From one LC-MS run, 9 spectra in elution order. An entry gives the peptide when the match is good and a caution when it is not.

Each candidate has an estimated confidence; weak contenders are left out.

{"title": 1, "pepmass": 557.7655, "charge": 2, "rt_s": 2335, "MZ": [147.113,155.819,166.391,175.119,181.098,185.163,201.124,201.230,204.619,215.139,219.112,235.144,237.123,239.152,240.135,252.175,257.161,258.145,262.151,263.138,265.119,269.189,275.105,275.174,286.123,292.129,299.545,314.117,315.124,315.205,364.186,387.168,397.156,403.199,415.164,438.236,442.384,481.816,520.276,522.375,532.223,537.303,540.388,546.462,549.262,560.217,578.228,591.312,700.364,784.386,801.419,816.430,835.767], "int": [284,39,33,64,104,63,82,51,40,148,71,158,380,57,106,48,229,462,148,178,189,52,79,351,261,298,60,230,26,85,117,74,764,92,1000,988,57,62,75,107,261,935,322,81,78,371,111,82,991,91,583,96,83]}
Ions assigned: y1 +K 147.113, y2 +Q 275.174, y3 +Y 438.236, y4 +V 537.303, y5 +Y 700.364, y6 +T 801.419, b3 +C(+39.99)GL 314.117, b4 +T 415.164, b5 +Y 578.228, y2-H2O 257.161, y2-NH3 258.145, y4-NH3 520.276, y6-NH3 784.386, b4-H2O 397.156, b5-H2O 560.217, a3 286.123, a4 387.168, internal-LT 215.139, internal-YV-CO 235.144, internal-TY-CO 237.123, internal-YV 263.138, internal-TY 265.119, internal-YQ 292.129, internal-TYV 364.186
Likeliest peptide: C(+39.99)GLTYVYQK (confidence 70%)

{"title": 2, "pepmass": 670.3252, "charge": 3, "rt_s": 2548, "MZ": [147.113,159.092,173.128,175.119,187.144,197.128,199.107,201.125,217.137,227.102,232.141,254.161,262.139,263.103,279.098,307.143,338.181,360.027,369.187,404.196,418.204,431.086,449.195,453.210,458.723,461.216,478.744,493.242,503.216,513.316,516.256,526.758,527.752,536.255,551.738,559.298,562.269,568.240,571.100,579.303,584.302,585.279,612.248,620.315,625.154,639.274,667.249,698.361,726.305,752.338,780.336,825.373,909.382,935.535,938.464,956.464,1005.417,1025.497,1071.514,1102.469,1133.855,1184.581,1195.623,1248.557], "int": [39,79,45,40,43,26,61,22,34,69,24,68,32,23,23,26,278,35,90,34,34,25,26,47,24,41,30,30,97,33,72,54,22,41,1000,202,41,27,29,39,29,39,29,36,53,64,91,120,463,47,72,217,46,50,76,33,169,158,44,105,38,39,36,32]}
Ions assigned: y1 +R 175.119, y2 +Y 338.181, y3 +D 453.210, y4 +D 568.240, y5 +A 639.274, y6 +S 726.305, y7 +V 825.373, y8 +L 938.464, y9 +S 1025.497, y16^2+ 956.464, b2 +PE 227.102, b9 1071.514, b9^2+ 536.255, b10 +L 1184.581, y8-NH3^2+ 461.216, b9-NH3^2+ 527.752, a2 199.107, immonium W 159.092
Likeliest peptide: PESWKDQLSLVSADDYR (confidence 99%)

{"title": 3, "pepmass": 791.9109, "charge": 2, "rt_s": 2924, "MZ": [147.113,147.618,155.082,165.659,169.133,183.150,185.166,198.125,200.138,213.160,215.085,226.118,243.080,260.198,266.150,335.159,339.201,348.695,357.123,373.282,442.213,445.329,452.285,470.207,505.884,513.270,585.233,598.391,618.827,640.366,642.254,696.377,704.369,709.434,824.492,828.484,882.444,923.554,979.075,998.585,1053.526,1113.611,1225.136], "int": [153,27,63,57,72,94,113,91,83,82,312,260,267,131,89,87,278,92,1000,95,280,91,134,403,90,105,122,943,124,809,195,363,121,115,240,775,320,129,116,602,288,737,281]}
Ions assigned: y1 +K 147.113, y2 +L 260.198, y3 +I 373.282, y5 +PQ 598.391, y7 +TE 828.484, y9 +GL 998.585, y10 +D 1113.611, b2 +C(+39.99)V 243.080, b3 +N 357.123, b4 +L 470.207, b5 +D 585.233, b6 +G 642.254, y8-H2O 923.554, a2 215.085, a4 442.213, internal-PQ-CO 198.125, internal-PQ 226.118, internal-PQI 339.201, internal-PQIL 452.285
Likeliest peptide: C(+39.99)VNLDGLTEPQILK (confidence 75%)

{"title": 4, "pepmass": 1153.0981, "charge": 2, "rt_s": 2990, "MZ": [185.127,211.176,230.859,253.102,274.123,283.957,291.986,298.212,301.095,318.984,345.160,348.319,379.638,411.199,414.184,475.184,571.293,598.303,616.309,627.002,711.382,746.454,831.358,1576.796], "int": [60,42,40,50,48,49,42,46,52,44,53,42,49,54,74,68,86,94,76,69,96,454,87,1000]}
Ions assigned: y6 746.454, y13 1576.796, b2 +AL 185.127, b3 +L 298.212, b6 +C(+57.02)GT 616.309, b6-H2O 598.303, b7-H2O 711.382, internal-LC(+57.02) 274.123, internal-PFDD 475.184
Likeliest peptide: ALLC(+57.02)GTLPFDDENIPNLFKK (confidence 90%)

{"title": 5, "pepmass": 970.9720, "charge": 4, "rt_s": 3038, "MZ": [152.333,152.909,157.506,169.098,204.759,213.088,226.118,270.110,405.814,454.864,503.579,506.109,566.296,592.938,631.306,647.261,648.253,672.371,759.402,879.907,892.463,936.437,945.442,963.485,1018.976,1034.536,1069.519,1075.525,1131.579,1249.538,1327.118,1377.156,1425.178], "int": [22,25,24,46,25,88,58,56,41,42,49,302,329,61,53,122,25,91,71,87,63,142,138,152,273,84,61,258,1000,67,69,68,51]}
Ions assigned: y6 672.371, y7 +S 759.402, y9 +GF 963.485, y10 +A 1034.536, y11 +P 1131.579, y11^2+ 566.296, b5 647.261, b11 1249.538, b17^3+ 592.938, b18^2+ +I 945.442, b19^2+ +F 1018.976, b20^2+ +I 1075.525, b17-H2O^2+ 879.907, b18-H2O^2+ 936.437, internal-PA 169.098, internal-PD 213.088, internal-QP 226.118, internal-GPD 270.110
Likeliest peptide: HDEHQPFVSGN(+0.98)GGVVNTIFITGPDMVPAGFSPETLGR (confidence 75%) / HDEHQPFVSGNGGVVN(+0.98)TIFITGPDMVPAGFSPETLGR (confidence 5%)
These differ only in where the modification sits.

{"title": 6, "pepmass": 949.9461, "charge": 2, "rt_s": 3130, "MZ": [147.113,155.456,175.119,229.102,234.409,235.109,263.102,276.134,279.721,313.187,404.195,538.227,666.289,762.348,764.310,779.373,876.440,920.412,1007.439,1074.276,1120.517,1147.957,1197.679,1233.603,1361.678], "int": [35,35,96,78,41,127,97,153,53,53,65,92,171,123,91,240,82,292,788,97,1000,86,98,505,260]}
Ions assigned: y1 +R 175.119, y5 764.310, y7 +GV 920.412, y8 +S 1007.439, y9 +I 1120.517, y10 +I 1233.603, y11 +Q 1361.678, b2 +N(+0.98)F 263.102, b4 +FQ 538.227, b5 +Q 666.289, b6 +I 779.373, b6-NH3 762.348, a2 235.109, internal-FQ 276.134, internal-FQQ 404.195
Likeliest peptide: N(+0.98)FFQQIISGVEYC(+57.02)HR (confidence 98%)

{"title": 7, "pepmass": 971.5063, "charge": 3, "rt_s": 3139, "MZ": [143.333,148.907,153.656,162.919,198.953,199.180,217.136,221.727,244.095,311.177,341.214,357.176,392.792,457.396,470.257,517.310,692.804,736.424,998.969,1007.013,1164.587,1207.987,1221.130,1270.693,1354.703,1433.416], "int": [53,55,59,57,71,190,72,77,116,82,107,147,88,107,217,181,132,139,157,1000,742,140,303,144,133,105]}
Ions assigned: y4 517.310, y17^2+ 1007.013, y20^2+ +DSL 1164.587, y21^2+ +I 1221.130, b3 +ILN 341.214, b4 +E 470.257, a2 199.180, internal-NE 244.095, internal-LNE 357.176
Likeliest peptide: ILNEIDSLPNILEEIAKEDEDKQNK selected as M+2 (confidence 60%)

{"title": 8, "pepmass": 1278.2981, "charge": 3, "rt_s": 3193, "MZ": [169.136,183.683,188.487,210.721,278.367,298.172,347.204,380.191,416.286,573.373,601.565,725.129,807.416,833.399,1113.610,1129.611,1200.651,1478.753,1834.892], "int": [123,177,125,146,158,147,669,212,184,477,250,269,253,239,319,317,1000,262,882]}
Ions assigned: y3 +TAR 347.204, y5 +LL 573.373, y10 1129.611, y11 +A 1200.651, y16 1834.892
Likeliest peptide: IKPTSSFELAYN(+0.98)TAC(+57.02)SLIENNNYADAEQLLLTAR selected as M+1 (confidence 35%) / IKPTSSFELAYNTAC(+57.02)SLIENNN(+0.98)YADAEQLLLTAR selected as M+1 (confidence 10%) / IKPTSSFELAYNTAC(+57.02)SLIENNNYADAEQLLLTAR selected as M+2 (confidence 5%)
Either deamidation, or the instrument picked a heavier isotope.

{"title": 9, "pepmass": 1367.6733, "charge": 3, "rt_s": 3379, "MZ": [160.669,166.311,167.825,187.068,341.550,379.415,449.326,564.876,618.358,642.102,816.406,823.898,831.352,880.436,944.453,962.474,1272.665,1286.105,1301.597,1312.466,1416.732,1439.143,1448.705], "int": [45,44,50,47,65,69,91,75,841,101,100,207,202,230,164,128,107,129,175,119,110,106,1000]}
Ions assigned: y5 618.358, y12 1448.705
Likeliest peptide: LYAGPEVDVWSC(+57.02)GVILYALLC(+57.02)GTLPFDDENIPNLFK selected as M+2 (confidence 60%)

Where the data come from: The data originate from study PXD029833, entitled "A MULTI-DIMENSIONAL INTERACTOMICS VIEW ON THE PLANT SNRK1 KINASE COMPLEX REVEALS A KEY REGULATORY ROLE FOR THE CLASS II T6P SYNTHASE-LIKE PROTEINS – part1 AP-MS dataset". The sample was sourced from Arabidopsis thaliana. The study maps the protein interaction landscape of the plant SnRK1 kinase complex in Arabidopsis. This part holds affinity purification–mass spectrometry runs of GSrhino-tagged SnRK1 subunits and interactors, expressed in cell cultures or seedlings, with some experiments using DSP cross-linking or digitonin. enzyme=trypsin.